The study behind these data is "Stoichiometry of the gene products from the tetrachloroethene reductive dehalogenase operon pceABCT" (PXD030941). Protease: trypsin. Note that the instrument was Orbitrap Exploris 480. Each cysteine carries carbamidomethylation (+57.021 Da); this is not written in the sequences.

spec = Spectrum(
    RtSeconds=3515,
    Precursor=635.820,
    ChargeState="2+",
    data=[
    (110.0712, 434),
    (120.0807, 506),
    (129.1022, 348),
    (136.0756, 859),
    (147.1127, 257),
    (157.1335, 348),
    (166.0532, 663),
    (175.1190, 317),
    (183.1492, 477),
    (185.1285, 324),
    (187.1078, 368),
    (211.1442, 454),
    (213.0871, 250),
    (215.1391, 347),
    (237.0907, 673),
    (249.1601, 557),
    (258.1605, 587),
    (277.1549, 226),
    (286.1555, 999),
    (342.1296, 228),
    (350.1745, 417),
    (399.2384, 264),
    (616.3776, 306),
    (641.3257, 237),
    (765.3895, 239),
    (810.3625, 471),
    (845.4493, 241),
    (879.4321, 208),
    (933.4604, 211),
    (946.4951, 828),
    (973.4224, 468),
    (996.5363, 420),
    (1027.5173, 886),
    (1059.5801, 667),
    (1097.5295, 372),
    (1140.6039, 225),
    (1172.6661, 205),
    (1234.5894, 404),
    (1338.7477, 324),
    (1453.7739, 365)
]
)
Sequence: ALLYFQEDSGK
Match probability: 90%
Could also be: none
Modifications: none | Theoretical neutral mass: 1269.6241 Da | Backbone bonds with an ion: 4 of 10 | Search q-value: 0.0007 | Observed mass: 1269.625 Da | Stretches of unproven order: A1-L2, F5-G10
Peak annotations: 120.0807 = imm. F; 129.1022 = y1-18; 136.0756 = imm. Y; 147.1127 = y1; 157.1335 = a2; 185.1285 = b2; 187.1078 = y2-17; 810.3625 = y7; 973.4224 = y8